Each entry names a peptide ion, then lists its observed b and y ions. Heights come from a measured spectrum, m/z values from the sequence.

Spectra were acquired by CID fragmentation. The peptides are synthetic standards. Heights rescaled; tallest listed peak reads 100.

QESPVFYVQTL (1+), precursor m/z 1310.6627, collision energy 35
m=442.193 i=5 (b4)
m=460.277 i=3 (y4)
m=541.262 i=6 (b5)
m=623.340 i=16 (y5)
m=688.330 i=24 (b6)
m=770.408 i=20 (y6)
m=851.393 i=60 (b7)
m=869.477 i=2 (y7)
m=950.462 i=100 (b8)
m=966.529 i=59 (y8)
m=1053.562 i=46 (y9)
m=1078.520 i=68 (b9)
m=1179.568 i=78 (b10)

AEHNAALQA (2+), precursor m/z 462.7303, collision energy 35
m=201.087 i=6 (b2)
m=218.114 i=9 (y2)
m=262.117 i=1 (b5^2)
m=331.198 i=5 (y3)
m=338.146 i=1 (b3)
m=354.177 i=7 (b7^2)
m=362.690 i=7 (y7^2)
m=402.235 i=2 (y4)
m=418.206 i=100 (b8^2)
m=427.212 i=3 (y8^2)
m=452.189 i=1 (b4)
m=473.272 i=1 (y5)
m=523.226 i=2 (b5)
m=587.315 i=1 (y6)
m=594.263 i=9 (b6)
m=707.347 i=25 (b7)
m=724.374 i=1 (y7)
m=835.406 i=1 (b8)
m=853.416 i=1 (y8)

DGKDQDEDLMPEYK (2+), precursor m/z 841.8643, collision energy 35
m=301.151 i=5 (b3)
m=310.176 i=23 (y2)
m=416.178 i=8 (b4)
m=439.219 i=2 (y3)
m=448.215 i=1 (y7^2)
m=452.170 i=1 (b8^2)
m=508.712 i=1 (b9^2)
m=536.271 i=100 (y4)
m=544.236 i=6 (b5)
m=570.250 i=1 (y9^2)
m=574.232 i=1 (b10^2)
m=622.759 i=1 (b11^2)
m=634.279 i=1 (y10^2)
m=659.263 i=19 (b6)
m=667.312 i=22 (y5)
m=687.280 i=1 (b12^2)
m=691.793 i=1 (y11^2)
m=755.840 i=18 (y12^2)
m=768.812 i=1 (b13^2)
m=780.396 i=26 (y6)
m=784.351 i=77 (y13^2)
m=788.306 i=10 (b7)
m=895.423 i=13 (y7)
m=903.333 i=20 (b8)
m=1016.417 i=13 (b9)
m=1024.466 i=25 (y8)
m=1139.493 i=15 (y9)
m=1147.457 i=67 (b10)
m=1244.510 i=1 (b11)
m=1267.551 i=9 (y10)
m=1373.553 i=16 (b12)
m=1382.578 i=22 (y11)
m=1510.673 i=1 (y12)
m=1536.616 i=4 (b13)

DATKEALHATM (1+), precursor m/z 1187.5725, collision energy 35
m=416.214 i=1 (b4)
m=459.202 i=4 (y4)
m=545.257 i=2 (b5)
m=572.286 i=2 (y5)
m=616.294 i=4 (b6)
m=643.323 i=4 (y6)
m=729.378 i=14 (b7)
m=772.366 i=4 (y7)
m=866.437 i=60 (b8)
m=900.461 i=4 (y8)
m=937.474 i=100 (b9)
m=1001.508 i=6 (y9)
m=1038.521 i=49 (b10)
m=1072.546 i=16 (y10)

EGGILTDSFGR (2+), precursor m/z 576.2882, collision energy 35
m=175.119 i=1 (y1)
m=187.071 i=1 (b2)
m=232.140 i=8 (y2)
m=244.093 i=3 (b3)
m=357.177 i=13 (b4)
m=379.209 i=8 (y3)
m=398.203 i=2 (y7^2)
m=454.745 i=2 (y8^2)
m=466.241 i=20 (y4)
m=470.261 i=15 (b5)
m=483.256 i=3 (y9^2)
m=511.767 i=1 (y10^2)
m=571.309 i=1 (b6)
m=581.268 i=26 (y5)
m=682.315 i=100 (y6)
m=686.336 i=3 (b7)
m=773.368 i=1 (b8)
m=795.400 i=86 (y7)
m=908.484 i=3 (y8)
m=920.436 i=2 (b9)
m=965.505 i=2 (y9)
m=977.457 i=1 (b10)
m=1022.527 i=1 (y10)

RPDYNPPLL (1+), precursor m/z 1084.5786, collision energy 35
m=342.239 i=1 (y3)
m=369.188 i=64 (b3)
m=439.292 i=28 (y4)
m=532.251 i=23 (b4)
m=553.334 i=3 (y5)
m=646.294 i=100 (b5)
m=716.398 i=2 (y6)
m=743.347 i=4 (b6)
m=831.425 i=1 (y7)
m=840.400 i=2 (b7)
m=928.477 i=6 (y8)
m=953.484 i=32 (b8)

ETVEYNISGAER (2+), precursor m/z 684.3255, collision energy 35
m=231.098 i=1 (b2)
m=304.162 i=8 (y2)
m=330.166 i=2 (b3)
m=373.693 i=1 (y7^2)
m=375.199 i=4 (y3)
m=432.220 i=33 (y4)
m=455.225 i=1 (y8^2)
m=459.209 i=6 (b4)
m=519.252 i=100 (y5)
m=569.280 i=11 (y10^2)
m=622.272 i=6 (b5)
m=632.336 i=23 (y6)
m=736.315 i=4 (b6)
m=746.379 i=47 (y7)
m=849.399 i=10 (b7)
m=909.442 i=42 (y8)
m=936.431 i=5 (b8)
m=993.452 i=1 (b9)
m=1038.485 i=20 (y9)
m=1064.490 i=2 (b10)
m=1137.553 i=4 (y10)
m=1193.532 i=2 (b11)
m=1238.601 i=1 (y11)

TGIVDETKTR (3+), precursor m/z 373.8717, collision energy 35
m=159.076 i=16 (b2)
m=175.119 i=1 (y1)
m=202.634 i=1 (y3^2)
m=253.158 i=21 (y4^2)
m=272.160 i=13 (b3)
m=276.167 i=3 (y2)
m=317.680 i=6 (y5^2)
m=375.193 i=1 (y6^2)
m=404.262 i=1 (y3)
m=422.724 i=1 (b8^2)
m=424.727 i=100 (y7^2)
m=473.248 i=1 (b9^2)
m=481.269 i=91 (y8^2)
m=486.256 i=2 (b5)
m=505.309 i=3 (y4)
m=509.780 i=55 (y9^2)
m=615.298 i=2 (b6)
m=634.352 i=1 (y5)
m=716.346 i=1 (b7)
m=749.379 i=2 (y6)
m=844.441 i=1 (b8)
m=848.447 i=1 (y7)

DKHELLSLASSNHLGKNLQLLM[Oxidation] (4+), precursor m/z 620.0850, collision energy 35
m=191.098 i=1 (b3^2)
m=208.443 i=1 (b5^3)
m=244.129 i=2 (b2)
m=246.138 i=1 (b6^3)
m=255.619 i=1 (b4^2)
m=275.148 i=1 (b7^3)
m=279.137 i=9 (y2)
m=312.161 i=4 (b5^2)
m=336.522 i=1 (b9^3)
m=365.533 i=1 (b10^3)
m=368.703 i=19 (b6^2)
m=381.188 i=2 (b3)
m=392.221 i=5 (y3)
m=394.544 i=2 (b11^3)
m=412.219 i=9 (b7^2)
m=432.558 i=1 (b12^3)
m=432.908 i=1 (y11^3)
m=438.255 i=2 (y7^2)
m=478.244 i=14 (b13^3)
m=490.929 i=11 (y13^3)
m=504.280 i=17 (b9^2)
m=510.231 i=5 (b4)
m=515.939 i=9 (b14^3)
m=520.280 i=3 (y4)
m=523.307 i=4 (y9^2)
m=534.946 i=1 (b15^3)
m=547.796 i=4 (b10^2)
m=552.303 i=5 (y15^3)
m=581.314 i=5 (y16^3)
m=591.837 i=9 (y10^2)
m=619.008 i=1 (y17^3)
m=623.315 i=4 (b5)
m=633.364 i=2 (y5)
m=648.333 i=4 (b12^2)
m=648.858 i=6 (y11^2)
m=653.353 i=11 (b18^3)
m=656.703 i=1 (y18^3)
m=692.374 i=12 (y12^2)
m=696.039 i=6 (b19^3)
m=699.717 i=2 (y19^3)
m=716.863 i=19 (b13^2)
m=733.734 i=15 (b20^3)
m=735.890 i=40 (y13^2)
m=736.399 i=65 (b6)
m=745.404 i=7 (y20^3)
m=747.407 i=2 (y6)
m=771.409 i=100 (y14^2)
m=771.429 i=100 (b21^3)
m=773.405 i=10 (b14^2)
m=801.915 i=4 (b15^2)
m=823.431 i=9 (b7)
m=827.951 i=28 (y15^2)
m=865.963 i=4 (b16^2)
m=871.467 i=51 (y16^2)
m=875.502 i=1 (y7)
m=922.984 i=3 (b17^2)
m=928.009 i=4 (y17^2)
m=932.523 i=13 (y8)
m=936.515 i=3 (b8)
m=979.526 i=5 (b18^2)
m=984.551 i=1 (y18^2)
m=1007.552 i=1 (b9)
m=1043.556 i=1 (b19^2)
m=1045.607 i=3 (y9)
m=1049.072 i=1 (y19^2)
m=1094.584 i=1 (b10)
m=1100.098 i=1 (b20^2)
m=1117.602 i=1 (y20^2)
m=1156.640 i=1 (b21^2)
m=1181.616 i=1 (b11)
m=1181.649 i=1 (y21^2)
m=1182.666 i=1 (y10)
m=1295.659 i=1 (b12)
m=1296.709 i=1 (y11)
m=1383.741 i=1 (y12)
m=1470.773 i=1 (y13)
m=1602.823 i=1 (b15)